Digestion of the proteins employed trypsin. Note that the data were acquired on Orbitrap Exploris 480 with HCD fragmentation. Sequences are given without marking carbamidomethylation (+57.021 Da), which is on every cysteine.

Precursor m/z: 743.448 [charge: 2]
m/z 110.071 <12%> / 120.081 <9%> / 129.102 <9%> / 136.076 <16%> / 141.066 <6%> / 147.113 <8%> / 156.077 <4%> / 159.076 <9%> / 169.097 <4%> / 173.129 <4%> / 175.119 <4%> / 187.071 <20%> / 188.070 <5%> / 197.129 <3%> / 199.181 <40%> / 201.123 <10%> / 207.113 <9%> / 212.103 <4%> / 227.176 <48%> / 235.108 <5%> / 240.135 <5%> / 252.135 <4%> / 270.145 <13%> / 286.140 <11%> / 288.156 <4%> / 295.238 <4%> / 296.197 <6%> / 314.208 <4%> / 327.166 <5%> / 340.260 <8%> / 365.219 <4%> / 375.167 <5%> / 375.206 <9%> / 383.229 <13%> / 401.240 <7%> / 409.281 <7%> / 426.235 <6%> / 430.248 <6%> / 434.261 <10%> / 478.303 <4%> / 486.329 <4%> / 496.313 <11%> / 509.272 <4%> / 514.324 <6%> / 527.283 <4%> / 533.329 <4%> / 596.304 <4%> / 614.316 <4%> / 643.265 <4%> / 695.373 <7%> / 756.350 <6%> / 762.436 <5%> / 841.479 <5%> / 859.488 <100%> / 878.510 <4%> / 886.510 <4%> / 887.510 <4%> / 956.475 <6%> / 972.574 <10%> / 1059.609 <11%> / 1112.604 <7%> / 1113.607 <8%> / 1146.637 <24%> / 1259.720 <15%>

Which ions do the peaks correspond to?
mz,ion
129.102,y1-H2O
141.066,internal GT-H2O
147.113,y1
159.076,internal GT
173.129,internal LS-CO
199.181,a2
201.123,internal LS
227.176,b2
270.145,internal LSS-H2O
288.156,internal LSS
296.197,internal LLS-H2O
314.208,internal LLS
327.166,internal PGTA
340.260,b3
401.240,internal LLSS
409.281,b4-H2O
426.235,internal PGTAV
430.248,y9++
434.261,y4
486.329,a5
496.313,b5-H2O
514.324,b5
527.283,internal PGTAVT
533.329,y5
762.436,y8
841.479,y9-H2O
859.488,y9
972.574,y10
1059.609,y11
1146.637,y12
1259.720,y13

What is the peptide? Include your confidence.
ILLSSLPGTAVTSVK - very high

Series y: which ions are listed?
y1, y4, y5, y8, y9, y10, y11, y12 and y13.

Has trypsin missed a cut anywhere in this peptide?
The peptide contains none.

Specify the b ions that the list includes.
b2, b3 and b5.

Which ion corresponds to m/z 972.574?
The annotation at m/z 972.574 is y10, which stands for the last 10 residues (LPGTAVTSVK), charge 1+.